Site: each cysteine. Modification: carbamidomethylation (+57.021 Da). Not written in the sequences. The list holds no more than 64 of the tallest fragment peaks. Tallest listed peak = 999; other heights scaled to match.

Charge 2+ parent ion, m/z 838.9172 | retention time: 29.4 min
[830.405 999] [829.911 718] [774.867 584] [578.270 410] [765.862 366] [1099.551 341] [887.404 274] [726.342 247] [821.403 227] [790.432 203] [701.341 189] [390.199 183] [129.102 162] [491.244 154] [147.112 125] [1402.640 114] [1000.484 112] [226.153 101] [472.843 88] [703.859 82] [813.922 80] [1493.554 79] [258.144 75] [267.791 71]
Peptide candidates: {"KPGMSRDDLVSTNEK": "99%"}
Elemental formula: C68H117N21O26S | Precursor mass error: -0.1 ppm | Explained intensity: 88% | Bond coverage: 9 of 14 | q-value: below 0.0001 | Order not fixed by the main ion series: G3-D8
Fragment assignments: y1-H2O 129.102 | y1 147.112 | b2 226.153 | y2-H2O 258.144 | y3 390.199 | y4 491.244 | y5 578.270 | b13++ 701.341 | y13++ 726.342 | b14++ 765.862 | y14++ 774.867 | y7 790.432 | p-H2O++ 829.911 | p-NH3++ 830.405 | b8 887.404 | b9 1000.484 | b10 1099.551

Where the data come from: The sample is from Bacillus atrophaeus ATCC 9372. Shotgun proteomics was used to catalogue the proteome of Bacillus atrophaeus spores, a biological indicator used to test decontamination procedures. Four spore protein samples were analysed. Sample details: strain: ATCC 9372; material: spores; extract: SDS-PAGE single band, trypsin digest. Protein digestion was performed with trypsin. The peptides were measured on Q Exactive HF.